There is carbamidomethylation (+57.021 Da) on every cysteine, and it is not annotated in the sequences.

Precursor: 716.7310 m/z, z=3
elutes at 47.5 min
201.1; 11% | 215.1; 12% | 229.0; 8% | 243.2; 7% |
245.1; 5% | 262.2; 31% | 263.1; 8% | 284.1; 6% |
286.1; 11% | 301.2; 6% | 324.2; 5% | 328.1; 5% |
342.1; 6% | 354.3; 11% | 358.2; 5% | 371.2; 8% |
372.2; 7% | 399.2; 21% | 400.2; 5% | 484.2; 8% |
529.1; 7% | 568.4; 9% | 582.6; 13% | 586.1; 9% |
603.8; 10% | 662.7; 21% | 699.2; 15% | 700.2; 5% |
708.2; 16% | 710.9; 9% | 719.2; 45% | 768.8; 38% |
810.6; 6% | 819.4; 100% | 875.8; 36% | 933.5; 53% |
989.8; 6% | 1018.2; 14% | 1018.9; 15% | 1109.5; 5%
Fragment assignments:
  371.2 y3 +PVR
  582.6 y10^2+
  662.7 y11^2+ +C
  719.2 y12^2+ +I
  768.8 y13^2+ +V
  819.4 y14^2+ +T
  875.8 y15^2+ +I
  933.5 y16^2+ +D
  989.8 y17^2+ +L
  1018.2 y18^2+ +G
  284.1 b3 +LGL
  399.2 b4 +D
  354.3 y3-NH3
  710.9 parent-H2O^3+
  400.2 b4 13C
First choice: LGLDITVICPRPFHSAPVR
Estimated confidence: very strong, 99%
Modified residues: only the fixed ones | Error: +1.8 ppm | Share of listed intensity explained: 62% | Backbone bonds with an ion: 10 of 18 | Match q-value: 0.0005 | From protein: Putative teichuronic acid biosynthesis glycosyltransferase TuaC (tuaC, O32272) | Location: 32-50 | Taxon: Bacillus subtilis | Stretches of unproven order: P10-A16, P17-R19

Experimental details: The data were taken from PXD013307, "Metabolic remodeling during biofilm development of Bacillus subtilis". Biological source: Bacillus subtilis subsp. subtilis NCIB 3610 = ATCC 6051 = DSM 10. The sample: strain: NCIB 3610; material: pellicle biofilm cells; time: 32 h. Protease: trypsin. Method used for fragmentation: HCD. Fragment masses are of low resolution, good to about 0.5 m/z.